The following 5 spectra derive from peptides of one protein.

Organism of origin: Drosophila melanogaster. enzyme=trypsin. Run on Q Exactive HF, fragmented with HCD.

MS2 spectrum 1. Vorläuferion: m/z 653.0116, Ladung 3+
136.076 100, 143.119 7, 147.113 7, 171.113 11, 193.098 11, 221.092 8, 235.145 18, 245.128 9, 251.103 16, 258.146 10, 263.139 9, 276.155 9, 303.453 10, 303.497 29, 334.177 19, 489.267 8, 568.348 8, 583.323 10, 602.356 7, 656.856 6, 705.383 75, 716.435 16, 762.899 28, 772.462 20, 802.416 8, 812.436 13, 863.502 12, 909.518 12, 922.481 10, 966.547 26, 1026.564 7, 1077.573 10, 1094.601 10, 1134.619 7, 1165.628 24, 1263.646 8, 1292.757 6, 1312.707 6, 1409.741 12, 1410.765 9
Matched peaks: {"136.076": "immonium Y", "143.119": "a2", "147.113": "y1", "171.113": "b2", "193.098": "GY-CO internal", "221.092": "GY internal", "235.145": "YV-CO internal", "245.128": "PF internal", "258.146": "y2-H2O", "263.139": "YV internal", "276.155": "y2", "334.177": "b3", "489.267": "y4", "583.323": "y11^2+", "602.356": "y5", "656.856": "y12^2+", "705.383": "y13^2+", "762.899": "y14^2+", "772.462": "y7", "812.436": "y15^2+", "909.518": "y8", "922.481": "y17^2+", "966.547": "y9", "1077.573": "y10-NH3", "1094.601": "y10", "1165.628": "y11", "1312.707": "y12"}
Possible sequences:
- LGYVDPFAQGHGLLNVEK (confidence 99%)

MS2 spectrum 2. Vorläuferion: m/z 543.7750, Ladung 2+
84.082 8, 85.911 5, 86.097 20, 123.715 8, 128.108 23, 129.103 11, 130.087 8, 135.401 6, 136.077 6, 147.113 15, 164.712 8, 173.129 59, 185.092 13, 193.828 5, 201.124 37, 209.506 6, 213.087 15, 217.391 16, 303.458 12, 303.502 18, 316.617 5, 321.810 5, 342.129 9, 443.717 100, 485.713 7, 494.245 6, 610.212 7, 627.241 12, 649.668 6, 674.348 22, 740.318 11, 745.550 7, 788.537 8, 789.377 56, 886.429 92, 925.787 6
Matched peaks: {"84.082": "immonium K-NH3", "86.097": "immonium L/I", "129.103": "y1-H2O", "130.087": "y1-NH3", "147.113": "y1", "173.129": "a2", "185.092": "PD-CO internal", "201.124": "b2", "213.087": "PD internal", "342.129": "PDE internal", "443.717": "y8^2+", "494.245": "y9^2+", "627.241": "PDENGN internal", "674.348": "y6", "789.377": "y7", "886.429": "y8"}
Possible sequences:
- VTPDENGNIK (confidence 99%)

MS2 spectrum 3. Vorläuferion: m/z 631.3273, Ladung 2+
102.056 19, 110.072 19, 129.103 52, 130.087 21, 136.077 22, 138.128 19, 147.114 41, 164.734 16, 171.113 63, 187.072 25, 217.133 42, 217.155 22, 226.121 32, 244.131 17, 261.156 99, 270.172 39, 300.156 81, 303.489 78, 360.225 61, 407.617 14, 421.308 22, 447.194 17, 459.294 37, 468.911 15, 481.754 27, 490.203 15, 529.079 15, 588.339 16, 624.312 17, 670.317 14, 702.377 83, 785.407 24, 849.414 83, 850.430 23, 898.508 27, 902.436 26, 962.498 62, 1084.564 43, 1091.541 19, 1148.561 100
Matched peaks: {"102.056": "immonium E", "129.103": "y1-H2O", "130.087": "y1-NH3", "147.114": "y1", "171.113": "b2", "187.072": "GE internal", "244.131": "y2-NH3", "261.156": "y2", "300.156": "b3", "360.225": "y3", "447.194": "GELM[+15.9949] internal", "459.294": "y4", "481.754": "y8^2+", "588.339": "y5", "702.377": "y6", "849.414": "y7", "902.436": "b8", "962.498": "y8", "1084.564": "y10-CH4SO", "1091.541": "y9", "1148.561": "y10"}
Possible sequences:
- IGELM[+15.9949]NEVVNK (confidence 99%)

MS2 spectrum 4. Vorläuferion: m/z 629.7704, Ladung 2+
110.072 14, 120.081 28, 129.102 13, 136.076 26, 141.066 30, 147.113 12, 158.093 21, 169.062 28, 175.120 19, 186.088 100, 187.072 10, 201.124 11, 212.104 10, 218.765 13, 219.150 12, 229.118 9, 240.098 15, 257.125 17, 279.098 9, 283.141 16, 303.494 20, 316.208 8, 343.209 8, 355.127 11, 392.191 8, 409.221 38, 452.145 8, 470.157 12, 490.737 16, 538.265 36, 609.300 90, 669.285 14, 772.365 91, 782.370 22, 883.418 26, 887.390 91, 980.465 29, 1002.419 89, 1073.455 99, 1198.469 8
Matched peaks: {"120.081": "immonium F", "136.076": "immonium Y", "158.093": "a2", "169.062": "b2-NH3", "175.120": "y1", "186.088": "b2", "187.072": "AD internal", "240.098": "b3-NH3", "257.125": "b3", "279.098": "DY internal", "355.127": "b4-NH3", "392.191": "y3-NH3", "409.221": "y3", "470.157": "b5-NH3", "538.265": "y4", "609.300": "y5", "772.365": "y6", "887.390": "y7", "1002.419": "y8", "1073.455": "y9"}
Possible sequences:
- ANADDYAESFR (confidence 99%)

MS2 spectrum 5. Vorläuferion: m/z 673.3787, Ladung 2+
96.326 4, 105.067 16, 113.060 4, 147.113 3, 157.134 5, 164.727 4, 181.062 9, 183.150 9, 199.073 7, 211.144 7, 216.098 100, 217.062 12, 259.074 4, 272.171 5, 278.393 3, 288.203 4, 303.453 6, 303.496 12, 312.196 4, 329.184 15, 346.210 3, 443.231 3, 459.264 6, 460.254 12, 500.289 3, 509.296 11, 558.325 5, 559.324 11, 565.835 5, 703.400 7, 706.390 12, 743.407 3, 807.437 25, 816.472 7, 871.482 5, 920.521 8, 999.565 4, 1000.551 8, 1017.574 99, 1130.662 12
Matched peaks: {"147.113": "y1", "183.150": "LP-CO internal", "199.073": "b2-NH3", "211.144": "LP internal", "216.098": "b2", "312.196": "PLT internal", "329.184": "b3", "346.210": "y3", "443.231": "y4-NH3", "459.264": "PLTF internal", "460.254": "y4", "500.289": "y9-H2O^2+", "509.296": "y9^2+", "559.324": "y5", "565.835": "y10^2+", "706.390": "y6", "807.437": "y7", "920.521": "y8", "999.565": "y9-H2O", "1000.551": "b9", "1017.574": "y9", "1130.662": "y10"}
Possible sequences:
- SQLPLTFVNAQK (confidence 99%)

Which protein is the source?
Tripeptidyl-peptidase 2 (TppII, Q9V6K1).

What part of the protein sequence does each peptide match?
VTPDENGNIK (170-179), IGELMNEVVNK (440-450), LGYVDPFAQGHGLLNVEK (589-606), ANADDYAESFR (1188-1198), SQLPLTFVNAQK (1245-1256).

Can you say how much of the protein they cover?
The covered part amounts to 62 of 1441 residues (4%).